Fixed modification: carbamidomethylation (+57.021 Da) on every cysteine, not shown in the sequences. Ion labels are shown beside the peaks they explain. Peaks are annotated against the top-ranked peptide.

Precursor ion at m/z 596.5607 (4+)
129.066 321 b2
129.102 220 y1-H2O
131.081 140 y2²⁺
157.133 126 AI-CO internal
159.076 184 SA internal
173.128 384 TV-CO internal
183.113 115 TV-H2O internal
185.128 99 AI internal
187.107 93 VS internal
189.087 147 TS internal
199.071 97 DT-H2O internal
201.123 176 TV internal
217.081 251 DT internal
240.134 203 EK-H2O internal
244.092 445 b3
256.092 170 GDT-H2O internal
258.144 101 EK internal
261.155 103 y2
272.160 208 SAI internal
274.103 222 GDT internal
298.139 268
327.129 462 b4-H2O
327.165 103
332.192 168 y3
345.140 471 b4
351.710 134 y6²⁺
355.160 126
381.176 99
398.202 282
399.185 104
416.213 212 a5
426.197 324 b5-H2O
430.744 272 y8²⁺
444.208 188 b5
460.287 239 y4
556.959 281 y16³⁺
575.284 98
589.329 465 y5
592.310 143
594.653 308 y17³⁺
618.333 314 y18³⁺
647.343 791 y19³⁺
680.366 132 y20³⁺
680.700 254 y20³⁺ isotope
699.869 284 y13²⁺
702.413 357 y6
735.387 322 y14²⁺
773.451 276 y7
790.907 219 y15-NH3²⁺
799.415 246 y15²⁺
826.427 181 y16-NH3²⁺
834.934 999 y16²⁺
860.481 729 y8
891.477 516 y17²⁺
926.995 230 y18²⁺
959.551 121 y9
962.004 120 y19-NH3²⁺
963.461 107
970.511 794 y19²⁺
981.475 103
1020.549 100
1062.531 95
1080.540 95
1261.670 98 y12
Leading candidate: AGDTVSAIAQAHNTSVSAIEKANK (prob. 0.99)
Modifications: none
Elemental formula: C99H167N31O37
Theoretical neutral mass: 2382.2139 Da
Precursor error: -0.1 ppm
Intensity explained: 89%
Backbone bonds with an ion: 19 of 23
Neutral mass: 2382.214 Da
Residues whose order the peaks leave open: A1-G2, N13-S15, N23-K24

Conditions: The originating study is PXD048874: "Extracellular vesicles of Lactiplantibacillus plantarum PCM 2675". Recorded for this sample: organism: Lactiplantibacillus plantarum; strain: PCM 2675; material: extracellular vesicles; medium: MRS agar. Proteins were proteolysed with trypsin. Recorded on Q Exactive HF.